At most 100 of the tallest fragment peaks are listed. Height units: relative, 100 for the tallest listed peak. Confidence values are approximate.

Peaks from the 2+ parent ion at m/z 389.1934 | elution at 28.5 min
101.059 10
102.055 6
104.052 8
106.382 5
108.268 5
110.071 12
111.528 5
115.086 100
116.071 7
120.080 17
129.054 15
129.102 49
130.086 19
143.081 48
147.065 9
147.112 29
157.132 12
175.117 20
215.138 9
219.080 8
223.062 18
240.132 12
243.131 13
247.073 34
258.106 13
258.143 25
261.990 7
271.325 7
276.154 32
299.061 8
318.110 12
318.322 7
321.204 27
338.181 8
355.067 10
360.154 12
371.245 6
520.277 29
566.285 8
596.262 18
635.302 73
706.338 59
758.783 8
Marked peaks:
y1: 147.112
y2: 276.154
y4: 520.277
y5: 635.302
y6: 706.338
b2: 143.081
b3: 258.106
y1-H2O: 129.102
y1-NH3: 130.086
y2-H2O: 258.143
a2: 115.086
int(LE-CO): 215.138
int(DM-CO): 219.080
int(LE): 243.131
int(DM): 247.073
int(ADM): 318.110
int(DML): 360.154
immonium E: 102.055
immonium M: 104.052
Potential peptides:
1. AADMLEK	98%
Modified residues: none | Calculated mass: 776.3738 Da | Error: -2.0 ppm | Backbone bonds with an ion: 5 of 6 | Organism: Blautia producta | Measured neutral mass: 776.372 Da

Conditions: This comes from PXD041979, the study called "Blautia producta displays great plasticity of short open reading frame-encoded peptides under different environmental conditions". Organism(s): Blautia producta ATCC 27340 = DSM 2950. The sample: strain: DSM 2950; genome: CP039126; material: cells; time: exponential phase; medium: YCFA; extract: low-molecular-weight fraction, basic depletion (ACN/TEAB). Enzyme: trypsin. Fragmentation technique: HCD.